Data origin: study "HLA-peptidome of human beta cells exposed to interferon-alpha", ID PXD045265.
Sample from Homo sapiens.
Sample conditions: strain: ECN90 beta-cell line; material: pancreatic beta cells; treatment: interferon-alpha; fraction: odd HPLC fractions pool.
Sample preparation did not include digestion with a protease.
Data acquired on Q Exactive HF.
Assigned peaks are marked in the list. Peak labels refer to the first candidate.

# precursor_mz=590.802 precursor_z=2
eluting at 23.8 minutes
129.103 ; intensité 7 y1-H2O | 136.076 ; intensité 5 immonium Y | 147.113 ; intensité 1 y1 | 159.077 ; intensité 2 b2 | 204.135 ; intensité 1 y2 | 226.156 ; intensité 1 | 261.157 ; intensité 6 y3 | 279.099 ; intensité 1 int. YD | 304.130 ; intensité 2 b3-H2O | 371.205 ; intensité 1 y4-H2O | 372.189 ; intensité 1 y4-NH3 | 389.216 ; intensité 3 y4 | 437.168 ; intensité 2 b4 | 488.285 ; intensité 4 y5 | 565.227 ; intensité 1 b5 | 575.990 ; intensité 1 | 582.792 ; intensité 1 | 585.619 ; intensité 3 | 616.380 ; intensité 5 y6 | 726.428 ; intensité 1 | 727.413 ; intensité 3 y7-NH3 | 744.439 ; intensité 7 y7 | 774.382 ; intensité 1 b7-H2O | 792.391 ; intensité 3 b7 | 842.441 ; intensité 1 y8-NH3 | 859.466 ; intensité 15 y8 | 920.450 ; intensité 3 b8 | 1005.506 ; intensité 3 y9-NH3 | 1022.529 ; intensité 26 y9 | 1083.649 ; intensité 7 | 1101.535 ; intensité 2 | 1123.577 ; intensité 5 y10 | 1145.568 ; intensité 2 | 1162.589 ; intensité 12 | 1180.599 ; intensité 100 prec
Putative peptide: GTYDQKVQGGK
Match confidence: confident
Molecular formula: C50H81N15O18 | Intensity explained: 87% | Cleavages seen: 10 of 10 | From protein: Tubulin polymerization-promoting protein (TPPP, O94811) | Organism: Homo sapiens | Observed mass: 1179.589 Da | Order not shown by the fragments: none